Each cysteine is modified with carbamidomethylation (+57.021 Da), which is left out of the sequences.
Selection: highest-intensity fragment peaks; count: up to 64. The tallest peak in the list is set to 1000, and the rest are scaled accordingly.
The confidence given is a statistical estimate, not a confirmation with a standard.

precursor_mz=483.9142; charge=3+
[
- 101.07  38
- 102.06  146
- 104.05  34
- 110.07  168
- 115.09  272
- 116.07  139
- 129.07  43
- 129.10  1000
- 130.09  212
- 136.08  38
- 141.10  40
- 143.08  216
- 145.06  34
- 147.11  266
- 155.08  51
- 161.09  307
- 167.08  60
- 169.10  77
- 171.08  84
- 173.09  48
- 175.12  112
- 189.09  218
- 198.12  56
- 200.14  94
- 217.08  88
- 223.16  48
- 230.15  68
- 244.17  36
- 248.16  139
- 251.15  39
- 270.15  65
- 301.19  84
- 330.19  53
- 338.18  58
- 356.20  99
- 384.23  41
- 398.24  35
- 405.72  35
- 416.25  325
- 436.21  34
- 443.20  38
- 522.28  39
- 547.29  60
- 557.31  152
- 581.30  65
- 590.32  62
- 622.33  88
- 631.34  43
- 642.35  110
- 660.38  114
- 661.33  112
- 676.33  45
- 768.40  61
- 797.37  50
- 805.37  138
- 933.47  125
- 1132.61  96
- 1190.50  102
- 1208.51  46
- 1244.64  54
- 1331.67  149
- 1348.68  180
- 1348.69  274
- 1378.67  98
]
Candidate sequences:
1. TSEAKKEEMPATK (very high, 99%)
Calculated mass: 1448.7181 Da
Mass error: +1.8 ppm
Bond coverage: 10 of 12
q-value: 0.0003
Protein: Nuclear pore complex protein Nup153 (NUP153, P49790)
Location: 1067-1079
Neutral mass: 1448.721 Da
Residues whose order the peaks leave open: A4-K5, P10-A11
Assignments: 147.11 (y1) | 248.16 (y2) | 416.25 (y4) | 547.29 (y5) | 676.33 (y6) | 805.37 (y7) | 933.47 (y8) | 1132.61 (y10) | 1348.68 (y12) | 189.09 (b2) | 129.10 (y1-H2O) | 130.09 (y1-NH3) | 230.15 (y2-H2O) | 116.07 (y2-NH3^2) | 301.19 (y3-H2O) | 398.24 (y4-H2O) | 522.28 (y9-H2O^2) | 1244.64 (y11-NH3) | 622.33 (y11-H2O^2) | 1331.67 (y12-NH3) | 171.08 (b2-H2O) | 161.09 (a2) | 141.10 (internal-PA-CO) | 155.08 (internal-AT-H2O) | 169.10 (internal-PA) | 173.09 (internal-AT) | 200.14 (internal-AK) | 217.08 (internal-SE) | 270.15 (internal-PAT) | 102.06 (imm(E)) | 104.05 (imm(M))

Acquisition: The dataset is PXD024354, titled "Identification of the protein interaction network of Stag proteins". The sample was prepared from Homo sapiens. Sample conditions: strain: HCT116 RAD21-mAID-mClover OsTIR1; material: chromatin-bound protein immunoprecipitate. Enzyme used for proteolysis: trypsin. The measurements were made on Q Exactive. Note that fragments of known charge are reported as if singly charged.